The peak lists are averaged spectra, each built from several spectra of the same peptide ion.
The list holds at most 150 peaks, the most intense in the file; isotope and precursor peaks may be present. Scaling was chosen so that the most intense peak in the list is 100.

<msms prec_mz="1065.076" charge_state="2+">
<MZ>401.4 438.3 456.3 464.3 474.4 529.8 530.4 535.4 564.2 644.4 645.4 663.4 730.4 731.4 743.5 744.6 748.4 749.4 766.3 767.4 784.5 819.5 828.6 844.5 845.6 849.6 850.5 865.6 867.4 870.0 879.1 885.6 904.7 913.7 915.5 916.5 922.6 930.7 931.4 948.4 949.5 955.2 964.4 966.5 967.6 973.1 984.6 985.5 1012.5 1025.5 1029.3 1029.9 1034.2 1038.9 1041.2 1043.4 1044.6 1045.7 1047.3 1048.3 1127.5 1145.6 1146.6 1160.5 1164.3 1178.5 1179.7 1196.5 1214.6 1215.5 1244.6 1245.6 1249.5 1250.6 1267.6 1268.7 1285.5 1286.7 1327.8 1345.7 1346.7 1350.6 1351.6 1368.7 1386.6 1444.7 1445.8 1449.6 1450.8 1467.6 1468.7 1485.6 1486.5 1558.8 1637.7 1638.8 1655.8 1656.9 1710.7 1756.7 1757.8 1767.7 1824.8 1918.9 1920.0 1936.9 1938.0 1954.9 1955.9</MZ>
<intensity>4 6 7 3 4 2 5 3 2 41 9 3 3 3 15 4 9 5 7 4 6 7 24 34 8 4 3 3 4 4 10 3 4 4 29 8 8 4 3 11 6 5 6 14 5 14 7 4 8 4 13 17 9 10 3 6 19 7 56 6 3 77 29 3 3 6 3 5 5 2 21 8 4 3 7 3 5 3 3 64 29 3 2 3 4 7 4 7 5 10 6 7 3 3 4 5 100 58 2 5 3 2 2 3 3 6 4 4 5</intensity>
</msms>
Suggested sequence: ALTSTPNVTVTEATVNELLR
Certainty: 99%
Formula: C91H157N25O33 | Calculated monoisotopic mass: 2128.1376 Da | Matched intensity: 67% | Bond coverage: 17 of 19 | Protein match: Squalene epoxidase erg1 (erg1, Q9C1W3) | Position in protein: 116-135 | Taxon: Schizosaccharomyces pombe
Ions assigned: 1655.8 y15; 1145.6 y10; 1345.7 y12; 1656.9 y15+i; 644.4 y5; 844.5 y7; 915.5 y8; 1146.6 y10+i; 1346.7 y12+i; 828.6 y15^2; 1244.6 y11; 1044.6 y9; 1029.9 y19^2; 743.5 y6; 966.5 b10-H2O; 973.1 y18^2; 879.1 y16^2; 645.4 y5+i; 916.5 y8+i; 845.6 y7+i; 922.6 y17^2; 1245.6 y11+i; 1444.7 y13; 766.3 b8-H2O; 1045.7 y9+i; 984.6 b10; 1267.6 b13-H2O; 456.3 b5-H2O; 784.5 b8; 1638.8 y15-NH3; 530.4 y4; 1214.6 b12; 867.4 b9-H2O; 985.5 b10+i; 401.4 y3; 1445.8 y13+i; 744.6 y6+i; 1386.6 b14; 1127.5 y10-H2O; 1368.7 b14-H2O; 1558.8 y14; 885.6 b9; 1327.8 y12-H2O; 1215.5 b12+i

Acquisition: The origin of the sample is Schizosaccharomyces pombe. The fragments were produced by CID. Fragment masses are of low resolution, good to about 0.5 m/z.